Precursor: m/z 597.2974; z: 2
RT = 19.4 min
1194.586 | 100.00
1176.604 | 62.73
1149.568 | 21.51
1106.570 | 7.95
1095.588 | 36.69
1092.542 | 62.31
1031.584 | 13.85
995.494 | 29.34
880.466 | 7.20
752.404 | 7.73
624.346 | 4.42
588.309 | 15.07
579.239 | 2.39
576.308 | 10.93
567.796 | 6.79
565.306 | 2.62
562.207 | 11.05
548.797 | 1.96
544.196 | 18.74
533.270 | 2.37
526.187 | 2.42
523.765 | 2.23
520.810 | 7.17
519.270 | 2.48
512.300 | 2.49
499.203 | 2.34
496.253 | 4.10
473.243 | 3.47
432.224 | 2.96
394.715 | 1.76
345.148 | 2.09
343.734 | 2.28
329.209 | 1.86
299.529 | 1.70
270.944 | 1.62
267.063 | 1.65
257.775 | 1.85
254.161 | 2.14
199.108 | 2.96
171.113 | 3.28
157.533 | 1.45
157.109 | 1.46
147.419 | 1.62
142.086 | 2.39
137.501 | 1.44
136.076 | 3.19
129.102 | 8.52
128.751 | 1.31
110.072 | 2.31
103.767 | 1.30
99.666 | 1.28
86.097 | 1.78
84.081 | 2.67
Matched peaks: {"y9": 1092.542, "y8": 995.494, "y6": 752.404, "y7": 880.466, "y5": 624.346, "y4": 496.253, "a2": 171.113, "y7-NH3 2+": 432.224, "b2": 199.108, "imm. K-NH3": 84.081}
Ranking: {"TPDQQKRSSF": "confident, 99%"}
Modified residues: none
Monoisotopic mass: 1192.5836 Da
Precursor error: -2.8 ppm
Share of listed intensity explained: 25%
Backbone bonds with an ion: 6 of 9
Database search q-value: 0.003
Source protein: Ras-related protein Rab-8A (RAB8A, P61006)
Protein positions: 192-201
Organism: Homo sapiens
Measured neutral mass: 1192.580 Da
Order not fixed by the main ion series: R7-F10

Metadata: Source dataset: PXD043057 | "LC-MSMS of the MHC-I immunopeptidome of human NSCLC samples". Sample organism: Homo sapiens. Protease treatment was omitted before the peptides were measured. Mass spectrometer: orbitrap.